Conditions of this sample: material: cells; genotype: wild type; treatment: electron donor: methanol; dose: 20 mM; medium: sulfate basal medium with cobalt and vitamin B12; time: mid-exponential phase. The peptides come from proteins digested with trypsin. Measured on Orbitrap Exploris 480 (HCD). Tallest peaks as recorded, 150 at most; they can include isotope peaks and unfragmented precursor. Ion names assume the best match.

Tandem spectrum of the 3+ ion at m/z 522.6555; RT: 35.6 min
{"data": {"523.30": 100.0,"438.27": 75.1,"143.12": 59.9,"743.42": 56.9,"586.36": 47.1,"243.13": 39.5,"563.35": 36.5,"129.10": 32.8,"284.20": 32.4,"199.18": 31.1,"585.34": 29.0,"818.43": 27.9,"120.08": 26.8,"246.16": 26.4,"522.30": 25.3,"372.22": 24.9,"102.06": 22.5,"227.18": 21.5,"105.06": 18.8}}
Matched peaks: {"438.27": "y4", "743.42": "y7", "372.22": "y7++", "585.34": "y11++", "284.20": "b3", "129.10": "y1-H2O", "143.12": "a2", "199.18": "LI-CO internal", "227.18": "LI internal", "243.13": "LE internal", "102.06": "imm. E"}
Peptide call: GLILLELAPHAPPPK (very likely, 90%)
PTMs: none; Mass error: +6.7 ppm; Explained intensity: 58%; Bonds covered: 4 of 14; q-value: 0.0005; Protein: Phosphate-specific transport system accessory protein PhoU (phoU, A0A4P6I4R3); Precursor neutral mass: 1564.945 Da; Order not fixed by the main ion series: G1-I3, L5-A8, P9-A11, P12-K15